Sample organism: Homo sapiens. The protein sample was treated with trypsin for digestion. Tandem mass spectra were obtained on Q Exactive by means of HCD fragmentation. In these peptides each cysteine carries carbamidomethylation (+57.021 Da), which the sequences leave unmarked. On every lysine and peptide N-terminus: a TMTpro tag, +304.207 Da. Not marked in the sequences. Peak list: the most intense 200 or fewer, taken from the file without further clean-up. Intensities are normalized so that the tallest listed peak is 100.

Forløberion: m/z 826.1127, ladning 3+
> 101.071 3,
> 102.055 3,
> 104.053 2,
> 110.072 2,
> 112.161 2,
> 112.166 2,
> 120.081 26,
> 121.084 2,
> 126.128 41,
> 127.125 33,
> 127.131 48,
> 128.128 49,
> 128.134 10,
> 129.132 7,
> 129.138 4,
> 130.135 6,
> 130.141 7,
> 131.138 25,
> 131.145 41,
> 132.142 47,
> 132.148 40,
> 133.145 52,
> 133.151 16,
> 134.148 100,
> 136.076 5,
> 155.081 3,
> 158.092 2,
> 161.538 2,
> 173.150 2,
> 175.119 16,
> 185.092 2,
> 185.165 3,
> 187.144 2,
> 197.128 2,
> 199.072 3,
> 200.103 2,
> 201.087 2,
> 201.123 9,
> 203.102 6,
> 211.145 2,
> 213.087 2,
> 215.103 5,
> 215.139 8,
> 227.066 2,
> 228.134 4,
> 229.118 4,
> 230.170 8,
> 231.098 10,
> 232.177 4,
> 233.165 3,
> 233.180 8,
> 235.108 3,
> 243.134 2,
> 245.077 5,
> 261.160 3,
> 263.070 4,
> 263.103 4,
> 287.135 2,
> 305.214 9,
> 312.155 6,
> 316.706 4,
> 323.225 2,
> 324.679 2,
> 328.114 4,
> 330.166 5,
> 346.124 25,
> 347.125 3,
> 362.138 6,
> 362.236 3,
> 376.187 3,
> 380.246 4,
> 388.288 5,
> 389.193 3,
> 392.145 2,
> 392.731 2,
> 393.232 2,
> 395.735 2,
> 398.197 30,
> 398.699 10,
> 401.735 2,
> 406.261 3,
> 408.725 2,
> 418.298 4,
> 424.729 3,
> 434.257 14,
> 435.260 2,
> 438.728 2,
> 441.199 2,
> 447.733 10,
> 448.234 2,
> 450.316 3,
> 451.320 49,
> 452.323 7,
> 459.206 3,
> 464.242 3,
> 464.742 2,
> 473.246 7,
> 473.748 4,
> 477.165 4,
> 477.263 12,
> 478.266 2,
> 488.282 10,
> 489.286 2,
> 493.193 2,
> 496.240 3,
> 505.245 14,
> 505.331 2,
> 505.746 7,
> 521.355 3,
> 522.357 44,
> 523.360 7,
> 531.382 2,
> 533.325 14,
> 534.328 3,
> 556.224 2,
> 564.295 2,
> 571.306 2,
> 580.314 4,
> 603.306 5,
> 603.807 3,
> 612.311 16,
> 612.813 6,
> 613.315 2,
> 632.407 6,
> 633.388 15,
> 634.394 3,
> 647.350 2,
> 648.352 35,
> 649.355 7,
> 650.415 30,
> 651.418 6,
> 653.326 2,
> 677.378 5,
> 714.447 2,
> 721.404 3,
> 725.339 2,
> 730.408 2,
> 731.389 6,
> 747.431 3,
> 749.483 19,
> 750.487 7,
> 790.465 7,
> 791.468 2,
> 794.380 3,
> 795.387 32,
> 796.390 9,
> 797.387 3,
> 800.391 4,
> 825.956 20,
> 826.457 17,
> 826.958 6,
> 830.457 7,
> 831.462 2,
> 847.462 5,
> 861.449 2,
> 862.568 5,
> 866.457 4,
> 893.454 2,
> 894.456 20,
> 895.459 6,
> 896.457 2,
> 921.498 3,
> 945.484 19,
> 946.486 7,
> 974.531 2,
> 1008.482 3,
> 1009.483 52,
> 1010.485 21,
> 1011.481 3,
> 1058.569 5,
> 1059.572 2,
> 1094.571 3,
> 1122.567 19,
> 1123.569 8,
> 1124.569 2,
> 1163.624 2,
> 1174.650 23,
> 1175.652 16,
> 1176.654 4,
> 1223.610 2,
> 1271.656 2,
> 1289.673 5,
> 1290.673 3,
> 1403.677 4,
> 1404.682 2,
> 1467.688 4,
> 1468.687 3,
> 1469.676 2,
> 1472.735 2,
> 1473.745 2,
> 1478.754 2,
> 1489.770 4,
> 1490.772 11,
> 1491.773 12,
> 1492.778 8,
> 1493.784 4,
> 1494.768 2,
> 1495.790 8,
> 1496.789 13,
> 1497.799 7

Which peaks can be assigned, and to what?
451.32 y1 +K | 522.36 y2 +A | 650.42 y3 +Q | 749.48 y4 +V | 862.57 y5 +L | 434.26 b1 +E | 533.33 b2 +V | 648.35 b3 +D | 795.39 b4 +M(+15.99) | 894.46 b5 +V | 1009.48 b6 +D | 1122.57 b7 +I | 1223.61 b8 +T | 1467.69 b10 +ED | 632.41 y3-H2O | 633.39 y3-NH3 | 731.39 b4-CH4SO | 830.46 b5-CH4SO | 945.48 b6-CH4SO | 1058.57 b7-CH4SO | 1403.68 b10-CH4SO | 406.26 a1 | 866.46 a5 | 1094.57 a7 | 187.14 int(IT-CO) | 197.13 int(IT-H2O) | 200.10 int(QA) | 201.12 int(DI-CO) | 203.10 int(TE-CO) | 213.09 int(TE-H2O) | 215.10 int(VD) | 215.14 int(IT) | 227.07 int(ED-H2O) | 228.13 int(VQ) | 229.12 int(DI) | 231.10 int(TE) | 233.17 int(FL-CO) | 235.11 int(DF-CO) | 245.08 int(ED) | 261.16 int(FL) | 263.07 int(DM(+15.99)) | 263.10 int(DF) | 312.16 int(DIT-H2O) | 328.11 int(TED-H2O) | 330.17 int(DIT) | 346.12 int(TED) | 362.14 int(VDM(+15.99)) | 376.19 int(DFL) | 392.15 int(EDF) | 459.21 int(DITE) | 477.17 int(DM(+15.99)VD) | 493.19 int(TEDF) | 101.07 imm(Q) | 102.06 imm(E) | 104.05 imm(M) | 120.08 imm(F) | 305.21 cleaved tag | 126.13 reporter ion | 127.13 reporter ion | 127.13 reporter ion | 128.13 reporter ion | 128.13 reporter ion | 129.13 reporter ion | 129.14 reporter ion | 130.14 reporter ion | 130.14 reporter ion | 131.14 reporter ion | 131.15 reporter ion | 132.14 reporter ion | 132.15 reporter ion | 133.15 reporter ion | 133.15 reporter ion | 134.15 reporter ion | 121.08 imm(F) 13C | 347.13 int(TED) 13C | 435.26 b1 13C | 452.32 y1 13C | 523.36 y2 13C | 534.33 b2 13C | 634.39 y3-NH3 13C | 649.36 b3 13C | 651.42 y3 13C | 750.49 y4 13C | 796.39 b4 13C | 797.39 b4 13C2 | 831.46 b5-CH4SO 13C | 895.46 b5 13C | 896.46 b5 13C2 | 946.49 b6-CH4SO 13C | 1010.49 b6 13C | 1011.48 b6 13C2 | 1059.57 b7-CH4SO 13C | 1123.57 b7 13C | 1124.57 b7 13C2 | 1404.68 b10-CH4SO 13C | 1468.69 b10 13C

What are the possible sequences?
* EVDM(+15.99)VDITEDFLVQAK (prob. 99%)

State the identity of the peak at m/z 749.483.
The annotation at m/z 749.483 is y4, which stands for the last 4 residues (VQAK), charge 1+.

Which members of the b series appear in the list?
b1, b2, b3, b4, b5, b6, b7, b8 and b10.

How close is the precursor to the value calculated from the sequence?
The expected m/z is 826.1094, making the error +4.0 ppm.